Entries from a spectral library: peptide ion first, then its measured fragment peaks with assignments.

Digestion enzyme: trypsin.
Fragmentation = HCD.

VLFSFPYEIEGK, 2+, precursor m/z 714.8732
120.080	35	F immonium
129.101	19	y1-H2O
130.085	8	y1-NH3
136.074	21	Y immonium
137.838	7	?
143.261	8	?
157.095	7	?
157.563	9	?
175.117	9	?
178.240	14	?
178.269	14	?
185.132	13	?
185.165	78	a2
187.107	10	y2-NH3
193.101	10	?
204.134	13	y2
213.159	47	b2
243.133	10	internal EI
249.160	12	?
357.171	13	?
441.244	12	?
446.265	14	y4
515.292	15	?
575.311	18	y5
632.301	14	?
696.335	11	?
697.372	13	?
706.342	13	?
834.436	13	?
835.423	100	y7
865.414	15	?
865.896	12	?
982.503	26	y8
983.488	17	b8
1069.515	34	y9
1216.573	43	y10
Reliability: 99%

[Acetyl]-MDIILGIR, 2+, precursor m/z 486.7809
86.096	49	L/I immonium
89.851	7	?
104.053	12	M immonium
136.253	8	?
146.063	28	a1
148.453	8	?
174.058	37	b1
175.118	24	y1
178.251	28	?
201.122	25	?
289.085	28	b2
345.224	47	y3
374.173	26	a3
402.169	37	b3
458.309	77	y4
571.392	100	y5
684.477	16	y6
799.504	56	y7
884.048	9	?
Reliability: 99%

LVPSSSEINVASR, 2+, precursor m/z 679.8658
101.108	3	?
108.893	3	?
109.781	4	?
110.071	8	?
129.101	4	?
136.074	13	?
147.112	5	?
157.096	4	internal PS-CO
175.118	8	y1
178.256	11	?
185.092	14	internal PS
185.164	16	a2
190.052	9	?
209.052	6	?
250.155	6	?
250.664	5	?
281.334	5	?
288.112	5	?
333.189	7	y3
381.863	5	?
546.302	10	y5
555.796	9	?
565.275	7	y11-NH3++
572.349	7	?
573.792	100	y11++
640.292	8	?
659.386	12	y6
670.863	11	precursor-H2O++
671.338	7	?
788.409	7	?
875.472	8	y8
895.922	7	?
962.478	26	?
1049.522	35	y10
1050.507	13	?
1146.578	33	y11
Reliability: 99%